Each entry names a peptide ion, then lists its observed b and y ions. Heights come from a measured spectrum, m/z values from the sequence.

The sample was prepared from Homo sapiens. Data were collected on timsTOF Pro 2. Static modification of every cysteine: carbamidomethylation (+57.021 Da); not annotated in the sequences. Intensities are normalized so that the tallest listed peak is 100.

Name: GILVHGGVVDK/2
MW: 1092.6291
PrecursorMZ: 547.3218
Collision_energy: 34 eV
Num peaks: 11
262.140 100 y2
284.197 21 b3
361.208 9 y3
383.265 21 b4
517.298 8 y5
520.324 26 b5
574.320 30 y6
711.378 84 y7
810.447 8 y8
923.531 8 y9
947.531 25 b10

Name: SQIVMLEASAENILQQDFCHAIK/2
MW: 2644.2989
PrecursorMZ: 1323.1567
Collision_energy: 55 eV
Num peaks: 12
329.182 57 b3
428.250 16 b4
468.293 36 y4
559.291 14 b5
775.392 71 y6
801.417 61 b7
890.419 52 y7
1018.477 64 y8
1146.536 70 y9
1259.620 100 y10
1372.704 65 y11
1615.790 33 y13

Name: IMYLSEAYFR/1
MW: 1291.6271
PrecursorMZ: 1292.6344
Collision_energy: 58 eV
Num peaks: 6
322.187 67 y2
408.195 58 b3
485.251 47 y3
556.288 58 y4
608.311 100 b5
808.391 88 b7

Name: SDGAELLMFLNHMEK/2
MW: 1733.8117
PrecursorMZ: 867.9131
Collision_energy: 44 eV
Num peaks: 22
203.066 39 b2
260.088 100 b3
276.155 30 y2
331.125 41 b4
407.196 70 y3
460.167 87 b5
544.255 47 y4
573.251 43 b6
658.298 85 y5
686.336 38 b7
771.382 31 y6
817.376 23 b8
918.450 27 y7
964.444 31 b9
1049.491 83 y8
1077.529 7 b10
1162.575 31 y9
1275.659 25 y10
1328.630 8 b12
1404.701 7 y11
1475.739 31 y12
1588.713 19 b14

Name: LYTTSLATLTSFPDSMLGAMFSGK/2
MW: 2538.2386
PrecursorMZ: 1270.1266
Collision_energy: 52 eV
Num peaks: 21
291.166 52 y3
378.202 39 b3
438.235 62 y4
566.282 12 b5
569.275 81 y5
640.312 35 y6
679.366 34 b6
697.334 57 y7
750.403 39 b7
851.451 64 b8
941.458 57 y9
964.535 70 b9
1028.490 58 y10
1065.583 11 b10
1152.615 36 b11
1240.570 57 y12
1299.683 11 b12
1387.638 100 y13
1474.671 61 y14
1575.718 67 y15
1688.802 50 y16

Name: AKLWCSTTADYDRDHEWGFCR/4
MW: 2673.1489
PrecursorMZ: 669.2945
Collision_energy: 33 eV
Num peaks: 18
424.210 67 b7^2
482.218 57 y3
499.303 14 b4
539.240 97 y4
631.778 100 y9^2
725.319 44 y5
770.823 67 y11^2
828.336 15 y12^2
854.361 57 y6
863.855 31 y13^2
910.905 35 b15^2
914.379 64 y14^2
964.903 17 y15^2
975.426 94 b16^2
991.420 54 y7
1008.419 51 y16^2
1088.434 36 y17^2
1181.474 36 y18^2

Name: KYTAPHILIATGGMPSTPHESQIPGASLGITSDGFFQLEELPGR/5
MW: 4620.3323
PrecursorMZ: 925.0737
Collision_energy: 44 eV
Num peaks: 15
329.193 21 y3
406.227 100 b7^2
442.277 10 y4
462.769 29 b8^2
571.320 75 y5
662.375 37 b13^2
700.362 15 y6
813.446 11 y7
1088.573 10 y9
1096.055 96 y21^2
1159.583 34 b22^2
1216.126 69 b23^2
1216.626 11 y23^2
1235.642 45 y10
1292.663 47 y11

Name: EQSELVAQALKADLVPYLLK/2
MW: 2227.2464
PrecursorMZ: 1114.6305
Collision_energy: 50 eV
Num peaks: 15
345.140 62 b3
373.281 68 y3
474.183 39 b4
536.344 31 y4
587.267 47 b5
633.397 65 y5
686.336 46 b6
732.465 17 y6
956.468 38 b9
1031.614 79 y9
1159.708 17 y10
1272.793 32 y11
1343.830 69 y12
1496.796 62 b14
1595.864 100 b15

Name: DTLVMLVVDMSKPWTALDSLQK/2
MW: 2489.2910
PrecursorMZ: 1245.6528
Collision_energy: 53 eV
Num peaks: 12
330.166 49 b3
429.234 40 b4
475.287 57 y4
560.275 82 b5
673.359 58 b6
772.427 13 b7
774.436 13 y7
871.496 100 b8
986.523 53 b9
1158.615 16 y10
1332.690 27 b12
1504.783 65 y13

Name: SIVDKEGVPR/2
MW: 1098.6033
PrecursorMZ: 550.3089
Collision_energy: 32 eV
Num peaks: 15
201.123 12 b2
272.172 15 y2
300.192 11 b3
371.240 4 y3
415.219 8 b4
428.262 56 y4
543.314 4 b5
557.304 100 y5
672.356 8 b6
685.399 52 y6
729.378 6 b7
800.426 38 y7
828.446 10 b8
899.495 27 y8
1012.579 8 y9

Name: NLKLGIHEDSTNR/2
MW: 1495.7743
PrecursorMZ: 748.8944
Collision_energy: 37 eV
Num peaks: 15
228.134 63 b2
356.229 58 b3
469.313 75 b4
477.242 49 y4
526.335 56 b5
592.269 100 y5
639.419 30 b6
721.311 79 y6
776.478 35 b7
858.370 52 y7
905.520 13 b8
971.454 29 y8
1028.476 49 y9
1141.560 37 y10
1269.655 31 y11